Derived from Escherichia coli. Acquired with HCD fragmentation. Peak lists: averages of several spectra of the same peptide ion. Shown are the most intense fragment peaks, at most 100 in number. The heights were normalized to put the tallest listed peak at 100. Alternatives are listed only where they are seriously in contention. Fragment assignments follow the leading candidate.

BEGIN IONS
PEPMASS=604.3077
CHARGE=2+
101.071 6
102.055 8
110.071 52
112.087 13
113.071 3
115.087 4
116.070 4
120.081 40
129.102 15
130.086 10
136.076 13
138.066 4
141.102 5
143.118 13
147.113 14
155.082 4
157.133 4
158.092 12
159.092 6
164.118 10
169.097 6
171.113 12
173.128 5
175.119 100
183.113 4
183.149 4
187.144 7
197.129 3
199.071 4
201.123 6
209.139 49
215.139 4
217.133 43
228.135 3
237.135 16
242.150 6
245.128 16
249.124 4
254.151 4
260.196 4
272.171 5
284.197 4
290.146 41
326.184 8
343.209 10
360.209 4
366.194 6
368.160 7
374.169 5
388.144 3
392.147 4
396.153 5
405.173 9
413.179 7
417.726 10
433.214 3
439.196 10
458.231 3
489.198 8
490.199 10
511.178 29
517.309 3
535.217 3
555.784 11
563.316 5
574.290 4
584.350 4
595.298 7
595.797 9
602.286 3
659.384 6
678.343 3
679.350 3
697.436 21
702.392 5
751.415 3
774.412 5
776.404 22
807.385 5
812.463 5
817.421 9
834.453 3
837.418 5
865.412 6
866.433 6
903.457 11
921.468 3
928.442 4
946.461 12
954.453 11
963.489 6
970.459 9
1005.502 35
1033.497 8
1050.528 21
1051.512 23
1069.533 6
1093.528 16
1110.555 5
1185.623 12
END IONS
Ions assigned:
y1 +R: 175.12
y3 +PA: 343.21
y5 +IQ: 584.35
y6 +L: 697.44
y7 +D: 812.46
y8 +E[Cation:Na]: 963.49
y9 +F: 1110.56
y9++: 555.78
b2 +PF: 245.13
b3 +E[Cation:Na]: 396.15
b4 +D: 511.18
b7 +LIQ: 865.41
b9 +PA: 1033.50
y1-NH3: 158.09
y3-NH3: 326.18
y8-NH3: 946.46
y9-NH3: 1093.53
a2: 217.13
a3: 368.16
a7: 837.42
a9: 1005.50
parent-H2O++: 595.30
parent-NH3++: 595.80
Q immonium: 101.07
R-NH3 immonium: 112.09
F immonium: 120.08
Candidate: PFEDLIQPAR, carrying a sodium ion in place of a proton (+21.982 Da) at an undetermined site
Match probability: 99%
Organism: Escherichia coli